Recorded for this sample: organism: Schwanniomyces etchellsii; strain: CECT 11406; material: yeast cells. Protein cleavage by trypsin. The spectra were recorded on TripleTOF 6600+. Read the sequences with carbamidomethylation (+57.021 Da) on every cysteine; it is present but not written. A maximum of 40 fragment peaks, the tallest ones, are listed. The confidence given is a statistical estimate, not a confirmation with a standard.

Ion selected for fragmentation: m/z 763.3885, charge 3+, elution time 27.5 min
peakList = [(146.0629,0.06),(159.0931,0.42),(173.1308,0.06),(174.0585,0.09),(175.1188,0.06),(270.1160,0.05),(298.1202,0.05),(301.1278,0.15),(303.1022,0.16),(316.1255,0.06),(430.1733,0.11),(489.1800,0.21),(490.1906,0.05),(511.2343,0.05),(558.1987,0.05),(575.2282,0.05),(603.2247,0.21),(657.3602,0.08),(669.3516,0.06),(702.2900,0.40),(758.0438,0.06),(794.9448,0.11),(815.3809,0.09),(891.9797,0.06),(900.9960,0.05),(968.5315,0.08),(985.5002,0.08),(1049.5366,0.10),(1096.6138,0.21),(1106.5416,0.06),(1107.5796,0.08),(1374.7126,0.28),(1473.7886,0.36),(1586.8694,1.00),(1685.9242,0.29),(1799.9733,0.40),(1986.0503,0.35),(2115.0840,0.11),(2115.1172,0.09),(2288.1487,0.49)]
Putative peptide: (+42.01)-MEWNVIVYDKPGADRTPVR [very strong, 99%]
Modified residues: acetylation on the N-terminus
Formula: C102H158N28O30S
Share of listed intensity explained: 85%
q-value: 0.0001
Residues the ladder does not order: Y8-D9, P11-V18
Marked peaks: 1586.8694 y(14), 2288.1487 p, 159.0931 Imm-W, 702.2900 b(5), 1799.9733 y(16), 1473.7886 y(13), 1986.0503 y(17), 1685.9242 y(15), 1374.7126 y(12), 603.2247 b(4), 489.1800 b(3), 1096.6138 y(10), 303.1022 b(2), 301.1278 internal-WN, 430.1733 internal-EWN, 2115.0840 y(18), 1049.5366 y(18)-NH3++, 174.0585 b(1), 815.3809 b(6), 968.5315 y(9), 146.0629 a(1), 175.1188 y(1), 891.9797 y(16)-NH3++, 575.2282 a(4)